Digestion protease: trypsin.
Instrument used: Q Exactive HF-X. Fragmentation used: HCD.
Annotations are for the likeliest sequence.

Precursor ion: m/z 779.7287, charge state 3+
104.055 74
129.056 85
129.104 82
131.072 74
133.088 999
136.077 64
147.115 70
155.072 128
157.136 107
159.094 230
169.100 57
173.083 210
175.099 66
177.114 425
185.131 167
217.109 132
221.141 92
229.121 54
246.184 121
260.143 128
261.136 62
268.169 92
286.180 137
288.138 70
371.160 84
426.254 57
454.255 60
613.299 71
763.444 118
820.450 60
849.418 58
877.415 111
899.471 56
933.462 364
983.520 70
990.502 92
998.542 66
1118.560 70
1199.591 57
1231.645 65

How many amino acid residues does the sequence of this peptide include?
Residues: 20.

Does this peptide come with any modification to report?
No, there is none to report.

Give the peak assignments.
147.115 is y1; 246.184 is y2; 613.299 is y5; 877.415 is y7; 990.502 is y8; 1118.560 is y9; 1231.645 is y10; 849.418 is y14++; 933.462 is y16++; 185.131 is b2; 286.180 is b3; 129.104 is y1-H2O; 268.169 is b3-H2O; 454.255 is b4-H2O; 157.136 is a2; 371.160 is internal PASD; 136.077 is Imm-Y; 159.094 is Imm-W

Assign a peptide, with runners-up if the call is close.
IATWPASDTYLQLTYHDDVK
Est. probability: 99%
Other possibilities: none found